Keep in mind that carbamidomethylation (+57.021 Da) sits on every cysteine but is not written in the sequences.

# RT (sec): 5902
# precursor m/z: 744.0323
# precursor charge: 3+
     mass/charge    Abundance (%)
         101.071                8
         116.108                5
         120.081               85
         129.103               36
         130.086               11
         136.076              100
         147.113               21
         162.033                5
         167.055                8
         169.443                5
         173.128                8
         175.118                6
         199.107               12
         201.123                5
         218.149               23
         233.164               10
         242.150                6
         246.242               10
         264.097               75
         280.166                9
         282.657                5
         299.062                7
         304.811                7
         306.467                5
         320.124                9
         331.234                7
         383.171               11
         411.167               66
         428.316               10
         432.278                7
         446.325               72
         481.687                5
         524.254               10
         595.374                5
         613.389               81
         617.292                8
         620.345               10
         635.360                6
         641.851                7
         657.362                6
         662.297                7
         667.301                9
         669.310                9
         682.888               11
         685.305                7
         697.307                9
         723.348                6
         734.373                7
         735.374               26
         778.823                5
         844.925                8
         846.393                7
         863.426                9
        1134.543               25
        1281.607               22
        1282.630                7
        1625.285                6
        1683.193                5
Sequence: (+43.01)-GYFIQPTVFGDVQDGMTIAK - 99%
PTMs: carbamylation on the N-terminus
Elemental formula: C101H152N24O31S
Explained intensity: 62%
Bond coverage: 12 of 19
Source protein: Aldehyde dehydrogenase, mitochondrial (ALDH2, P05091)
Position in protein: 395-414
Taxon: Homo sapiens
Measured neutral mass: 2229.075 Da
Assigned peaks:
147.11,y(1)
218.15,y(2)
331.23,y(3)
432.28,y(4)
620.35,y(6)
735.37,y(7)
863.43,y(8)
1134.54,y(11)
1281.61,y(12)
264.10,b(2)
411.17,b(3)
524.25,b(4)
129.10,y(1)-18
130.09,y(1)-17
201.12,y(2)-17
846.39,y(8)-17
844.93,y(16)-18(2+)
383.17,a(3)
199.11,internal PT
242.15,internal IQ
320.12,internal FGD
617.29,internal PTVFGD
101.07,immonium Q
120.08,immonium F
136.08,immonium Y

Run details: The sample originates from Homo sapiens. The sample: material: liver tissue; method: LC-MS/MS, Q Exactive HF. Peptides were generated by digestion with trypsin. Fragmentation used: HCD.